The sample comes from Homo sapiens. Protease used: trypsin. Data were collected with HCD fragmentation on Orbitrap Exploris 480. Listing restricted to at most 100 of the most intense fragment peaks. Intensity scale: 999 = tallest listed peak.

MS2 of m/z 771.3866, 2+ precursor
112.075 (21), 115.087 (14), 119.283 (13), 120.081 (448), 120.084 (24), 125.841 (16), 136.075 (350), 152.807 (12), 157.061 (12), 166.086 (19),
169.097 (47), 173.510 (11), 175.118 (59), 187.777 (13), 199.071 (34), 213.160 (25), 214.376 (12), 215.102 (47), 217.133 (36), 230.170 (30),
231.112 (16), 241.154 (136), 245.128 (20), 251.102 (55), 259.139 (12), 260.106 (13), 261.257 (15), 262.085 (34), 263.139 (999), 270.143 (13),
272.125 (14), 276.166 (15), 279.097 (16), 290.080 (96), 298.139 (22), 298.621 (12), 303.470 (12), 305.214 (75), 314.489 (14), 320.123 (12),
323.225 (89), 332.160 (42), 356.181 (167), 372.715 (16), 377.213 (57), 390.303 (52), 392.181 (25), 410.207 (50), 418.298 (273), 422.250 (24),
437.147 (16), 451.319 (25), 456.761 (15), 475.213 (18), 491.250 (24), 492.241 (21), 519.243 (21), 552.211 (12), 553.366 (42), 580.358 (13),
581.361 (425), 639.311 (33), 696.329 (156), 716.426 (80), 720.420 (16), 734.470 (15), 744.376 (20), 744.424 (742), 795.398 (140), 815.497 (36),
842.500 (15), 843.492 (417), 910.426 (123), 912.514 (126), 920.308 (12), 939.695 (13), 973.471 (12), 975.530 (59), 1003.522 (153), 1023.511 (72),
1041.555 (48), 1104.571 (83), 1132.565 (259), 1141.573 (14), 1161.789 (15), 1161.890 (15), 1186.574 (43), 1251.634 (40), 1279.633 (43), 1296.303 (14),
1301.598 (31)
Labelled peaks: y1 = 166.086, y2 = 263.139, y3 = 410.207, b1 = 418.298, b2 = 581.361, b3 = 744.424, b4 = 843.492, b5 = 1003.522, b6 = 1132.565, b7 = 1279.633, y2-H2O = 245.128, a1 = 390.303, a2 = 553.366, a3 = 716.426, a4 = 815.497, a5 = 975.530, a6 = 1104.571, a7 = 1251.634, int. VC(+57.02) = 260.106, int. C(+57.02)E-CO = 262.085, int. C(+57.02)E = 290.080, int. C(+57.02)EF = 437.147, int. YVC(+57.02)E = 552.211, immonium F = 120.081, immonium Y = 136.075, whole tag = 305.214
Proposed peptides:
1. (+304.21)-LYYVC(+57.02)EFPF (very high)
Mods: a TMTpro tag on the N-terminus and carbamidomethylation on C5 | Calculated mass: 1540.7597 Da | Precursor error: -0.7 ppm | Cleavages seen: 8 of 8 | From protein: C-type lectin domain family 11 member A (CLEC11A, Q9Y240) | Residues: 315-323 | Residues whose order the peaks leave open: none